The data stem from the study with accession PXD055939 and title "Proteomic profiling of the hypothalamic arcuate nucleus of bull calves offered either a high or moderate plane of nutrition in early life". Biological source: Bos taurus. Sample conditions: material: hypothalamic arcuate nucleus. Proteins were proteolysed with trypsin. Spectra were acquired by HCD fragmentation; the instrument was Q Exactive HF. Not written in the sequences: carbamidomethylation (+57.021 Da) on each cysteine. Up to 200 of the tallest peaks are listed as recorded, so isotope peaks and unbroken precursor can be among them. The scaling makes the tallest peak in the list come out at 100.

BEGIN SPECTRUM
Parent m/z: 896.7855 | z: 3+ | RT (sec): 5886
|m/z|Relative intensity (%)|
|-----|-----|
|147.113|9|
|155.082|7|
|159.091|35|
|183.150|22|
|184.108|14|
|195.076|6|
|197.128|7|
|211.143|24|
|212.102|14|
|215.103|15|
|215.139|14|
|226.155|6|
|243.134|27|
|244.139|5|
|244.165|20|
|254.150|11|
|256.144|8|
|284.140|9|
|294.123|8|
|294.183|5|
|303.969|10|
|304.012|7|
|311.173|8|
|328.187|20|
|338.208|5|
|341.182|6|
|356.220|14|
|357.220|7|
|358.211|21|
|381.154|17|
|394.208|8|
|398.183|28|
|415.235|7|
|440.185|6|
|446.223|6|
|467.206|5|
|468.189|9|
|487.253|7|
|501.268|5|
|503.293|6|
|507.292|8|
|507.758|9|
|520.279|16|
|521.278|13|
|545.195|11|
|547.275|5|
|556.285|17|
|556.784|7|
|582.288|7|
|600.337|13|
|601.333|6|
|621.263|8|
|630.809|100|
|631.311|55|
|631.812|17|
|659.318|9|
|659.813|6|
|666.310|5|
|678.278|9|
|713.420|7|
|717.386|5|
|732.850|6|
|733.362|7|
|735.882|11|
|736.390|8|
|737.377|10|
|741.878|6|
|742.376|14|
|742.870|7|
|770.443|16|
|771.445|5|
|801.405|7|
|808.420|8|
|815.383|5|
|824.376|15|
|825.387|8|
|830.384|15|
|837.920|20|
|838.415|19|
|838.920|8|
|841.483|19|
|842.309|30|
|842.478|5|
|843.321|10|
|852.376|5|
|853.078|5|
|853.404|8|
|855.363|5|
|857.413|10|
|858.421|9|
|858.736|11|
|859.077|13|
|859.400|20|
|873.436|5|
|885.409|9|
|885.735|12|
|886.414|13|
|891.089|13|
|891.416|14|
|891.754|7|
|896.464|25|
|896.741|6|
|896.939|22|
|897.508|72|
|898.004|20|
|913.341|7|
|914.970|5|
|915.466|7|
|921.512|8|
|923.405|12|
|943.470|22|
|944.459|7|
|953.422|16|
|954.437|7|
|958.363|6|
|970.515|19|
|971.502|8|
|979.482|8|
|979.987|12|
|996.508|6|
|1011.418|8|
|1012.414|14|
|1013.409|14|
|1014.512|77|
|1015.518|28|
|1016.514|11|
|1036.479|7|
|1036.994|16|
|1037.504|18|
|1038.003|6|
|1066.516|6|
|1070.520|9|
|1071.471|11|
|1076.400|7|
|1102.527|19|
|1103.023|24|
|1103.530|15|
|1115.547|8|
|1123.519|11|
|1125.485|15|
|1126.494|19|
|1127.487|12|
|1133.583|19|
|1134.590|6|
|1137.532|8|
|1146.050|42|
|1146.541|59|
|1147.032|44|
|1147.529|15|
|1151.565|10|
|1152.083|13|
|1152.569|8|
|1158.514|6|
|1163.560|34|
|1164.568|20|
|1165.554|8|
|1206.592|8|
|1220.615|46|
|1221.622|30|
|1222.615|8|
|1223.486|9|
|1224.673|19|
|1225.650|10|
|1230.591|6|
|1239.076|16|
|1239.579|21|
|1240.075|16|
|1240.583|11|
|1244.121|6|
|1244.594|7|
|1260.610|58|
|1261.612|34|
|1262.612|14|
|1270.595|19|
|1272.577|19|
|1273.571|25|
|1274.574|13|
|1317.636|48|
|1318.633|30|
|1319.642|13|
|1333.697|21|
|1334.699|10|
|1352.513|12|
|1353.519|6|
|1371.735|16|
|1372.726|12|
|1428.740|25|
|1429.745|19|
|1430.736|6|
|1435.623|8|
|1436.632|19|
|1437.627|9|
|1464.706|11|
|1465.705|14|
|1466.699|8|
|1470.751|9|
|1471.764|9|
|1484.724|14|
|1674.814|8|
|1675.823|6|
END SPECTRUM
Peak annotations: y1 at 147.113, y5 at 666.310, y7 at 824.376, y8 at 953.422, y9 at 1066.516, y10 at 1163.560, y10 2+ at 582.288, y11 at 1260.610, y11 2+ at 630.809, y12 at 1317.636, y12 2+ at 659.318, y13 at 1464.706, y13 2+ at 732.850, y15 at 1674.814, y15 2+ at 837.920, y16 2+ at 873.436, b2 at 226.155, b8 at 830.384, b9 at 943.470, b10 at 1014.512, b10 2+ at 507.758, b11 2+ at 556.285, b13 at 1371.735, b14 at 1428.740, y21-NH3 2+ at 1115.547, b10-H2O at 996.508, b11-H2O 2+ at 547.275, internal-PLFG at 415.235, b11 2+ M+1 at 556.784, y11 2+ M+1 at 631.311, y11 2+ M+2 at 631.812, y7 M+1 at 825.387, y15 2+ M+1 at 838.415, y15 2+ M+2 at 838.920, b10 M+1 at 1015.518, b10 M+2 at 1016.514, y10 M+1 at 1164.568, y11 M+1 at 1261.612, y11 M+2 at 1262.612, y12 M+1 at 1318.633, y12 M+2 at 1319.642, b14 M+1 at 1429.745, y13 M+1 at 1465.705, y13 M+2 at 1466.699, y15 M+1 at 1675.823
Peptide: KPSEDTTALAPLFGPPLESAFDEQK
Match confidence: 90%
Chemical formula: C121H186N28O41
Calculated monoisotopic mass: 2687.3330 Da
Matched intensity: 31%
Bonds covered: 14 of 24
Protein match: SH3-containing GRB2-like protein 3-interacting protein 1 (SGIP1, A0AAA9TPM3)
Species: Bos taurus
Measured neutral mass: 2687.335 Da
Probably co-isolated: NPWSMDENLMHISYEAGILENPK, 3+, precursor 896.76. Ions: b2 at 212.102, y2 at 244.165, y3 at 358.211, b3 at 398.183, y4 at 487.253, y5 at 600.337, y6 at 713.420, y7 at 770.443, y8 at 841.483, y9 at 970.515, y10 at 1133.583, y11 at 1220.615, y12 at 1333.697, y13 at 1470.751